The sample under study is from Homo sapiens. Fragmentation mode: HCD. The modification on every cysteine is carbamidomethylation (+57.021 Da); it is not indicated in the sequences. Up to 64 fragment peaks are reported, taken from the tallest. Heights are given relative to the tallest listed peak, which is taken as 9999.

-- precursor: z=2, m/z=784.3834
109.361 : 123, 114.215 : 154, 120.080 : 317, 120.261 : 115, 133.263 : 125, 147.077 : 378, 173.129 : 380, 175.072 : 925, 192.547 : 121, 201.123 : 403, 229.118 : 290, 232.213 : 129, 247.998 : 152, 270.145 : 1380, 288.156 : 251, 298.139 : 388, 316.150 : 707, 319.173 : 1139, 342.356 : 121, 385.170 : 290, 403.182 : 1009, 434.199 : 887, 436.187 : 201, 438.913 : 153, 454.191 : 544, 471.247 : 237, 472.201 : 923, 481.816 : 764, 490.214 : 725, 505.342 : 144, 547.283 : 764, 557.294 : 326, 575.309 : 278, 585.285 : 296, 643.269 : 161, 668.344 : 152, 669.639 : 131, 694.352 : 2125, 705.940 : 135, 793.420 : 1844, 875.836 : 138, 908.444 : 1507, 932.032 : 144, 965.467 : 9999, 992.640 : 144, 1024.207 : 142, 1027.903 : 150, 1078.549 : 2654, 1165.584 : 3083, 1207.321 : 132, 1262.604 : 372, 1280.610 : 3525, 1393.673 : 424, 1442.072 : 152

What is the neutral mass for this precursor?
Mass (neutral) 1566.752 Da, computed as (m/z − 1.00728) × 2.

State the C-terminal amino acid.
Arginine (R).

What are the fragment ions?
120.08 is F immonium, 147.08 is a2, 173.13 is SL-CO internal, 175.07 is b2, 201.12 is SL internal, 229.12 is LD internal, 270.15 is b3-H2O, 288.16 is b3, 298.14 is SLD-H2O internal, 316.15 is SLD internal, 319.17 is y3, 385.17 is b4-H2O, 403.18 is b4, 434.20 is y4, 472.20 is b5-H2O, 490.21 is b5, 547.28 is y5, 585.29 is b6-H2O, 694.35 is y6, 793.42 is y7, 908.44 is y8, 965.47 is y9, 1078.55 is y10, 1165.58 is y11, 1262.60 is y12-H2O, 1280.61 is y12

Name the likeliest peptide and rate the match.
  SSLDSLGDVFLDSGR: near certain